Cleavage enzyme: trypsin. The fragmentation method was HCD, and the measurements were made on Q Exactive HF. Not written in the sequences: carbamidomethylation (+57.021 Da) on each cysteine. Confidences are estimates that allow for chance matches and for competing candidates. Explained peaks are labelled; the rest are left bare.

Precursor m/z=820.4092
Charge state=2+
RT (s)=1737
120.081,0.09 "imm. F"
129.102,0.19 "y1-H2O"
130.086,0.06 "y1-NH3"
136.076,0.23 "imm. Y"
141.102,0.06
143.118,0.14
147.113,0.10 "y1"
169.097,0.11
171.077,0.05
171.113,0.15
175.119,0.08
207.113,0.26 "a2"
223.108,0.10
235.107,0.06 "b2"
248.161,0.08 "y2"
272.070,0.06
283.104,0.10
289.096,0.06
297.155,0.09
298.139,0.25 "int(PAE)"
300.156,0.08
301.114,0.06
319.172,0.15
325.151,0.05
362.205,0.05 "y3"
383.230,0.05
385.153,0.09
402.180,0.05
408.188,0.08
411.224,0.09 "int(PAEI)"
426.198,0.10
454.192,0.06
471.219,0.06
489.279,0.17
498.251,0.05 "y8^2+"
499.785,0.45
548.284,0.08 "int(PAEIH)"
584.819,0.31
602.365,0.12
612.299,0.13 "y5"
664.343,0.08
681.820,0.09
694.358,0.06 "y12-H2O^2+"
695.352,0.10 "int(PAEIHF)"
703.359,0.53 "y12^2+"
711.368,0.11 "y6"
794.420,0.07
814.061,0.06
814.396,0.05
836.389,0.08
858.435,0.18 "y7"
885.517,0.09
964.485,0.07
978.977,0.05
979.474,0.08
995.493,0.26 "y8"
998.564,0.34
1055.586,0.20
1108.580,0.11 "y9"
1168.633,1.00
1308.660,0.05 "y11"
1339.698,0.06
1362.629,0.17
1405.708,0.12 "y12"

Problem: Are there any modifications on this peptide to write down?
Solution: The answer is no.

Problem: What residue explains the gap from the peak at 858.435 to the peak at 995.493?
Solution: For a gap of 137.058, the match is histidine (H), with residue mass 137.059.

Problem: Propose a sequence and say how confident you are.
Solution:
#1 AYPAEIHFVSYNTK [99%]